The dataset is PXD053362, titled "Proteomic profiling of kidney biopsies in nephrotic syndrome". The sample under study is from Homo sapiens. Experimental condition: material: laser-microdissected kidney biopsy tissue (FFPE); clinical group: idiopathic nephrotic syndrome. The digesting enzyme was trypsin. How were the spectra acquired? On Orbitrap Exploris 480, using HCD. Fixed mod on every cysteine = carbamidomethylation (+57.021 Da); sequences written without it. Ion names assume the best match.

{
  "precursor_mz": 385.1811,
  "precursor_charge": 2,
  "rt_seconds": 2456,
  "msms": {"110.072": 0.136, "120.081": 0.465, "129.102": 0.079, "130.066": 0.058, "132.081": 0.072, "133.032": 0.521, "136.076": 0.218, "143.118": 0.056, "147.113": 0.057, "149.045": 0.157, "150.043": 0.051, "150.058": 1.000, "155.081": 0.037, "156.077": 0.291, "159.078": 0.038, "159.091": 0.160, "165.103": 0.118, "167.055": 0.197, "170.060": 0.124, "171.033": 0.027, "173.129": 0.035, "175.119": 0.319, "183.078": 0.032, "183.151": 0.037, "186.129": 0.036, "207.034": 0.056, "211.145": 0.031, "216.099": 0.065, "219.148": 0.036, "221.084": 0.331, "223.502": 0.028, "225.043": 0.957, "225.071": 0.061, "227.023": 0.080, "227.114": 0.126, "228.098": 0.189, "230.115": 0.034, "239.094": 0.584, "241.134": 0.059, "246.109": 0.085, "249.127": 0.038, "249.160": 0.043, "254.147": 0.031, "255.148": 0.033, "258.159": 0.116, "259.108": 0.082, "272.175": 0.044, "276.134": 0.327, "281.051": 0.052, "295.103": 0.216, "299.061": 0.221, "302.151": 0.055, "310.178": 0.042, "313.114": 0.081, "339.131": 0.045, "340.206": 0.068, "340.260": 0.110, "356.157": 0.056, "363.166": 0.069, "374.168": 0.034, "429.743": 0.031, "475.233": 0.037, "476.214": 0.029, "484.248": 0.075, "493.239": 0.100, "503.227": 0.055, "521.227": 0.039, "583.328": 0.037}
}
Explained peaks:
* 150.058 = y1
* 249.127 = y2
* 276.134 = b2
* 363.166 = b3
* 302.151 = y3-H2O
* 476.214 = y5-H2O
* 259.108 = b2-NH3
* 503.227 = b5-H2O
* 228.098 = int SSA-H2O
* 246.109 = int SSA
* 374.168 = int QSSA
* 120.081 = immonium F
Possible sequences:
1. FQSSAVM (high)
Mods: none; Monoisotopic mass: 768.3476 Da; Matched intensity: 26%; Bonds covered: 4 of 6; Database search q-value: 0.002; Measured neutral mass: 768.348 Da; Order not shown by the fragments: F1-Q2, S4-A5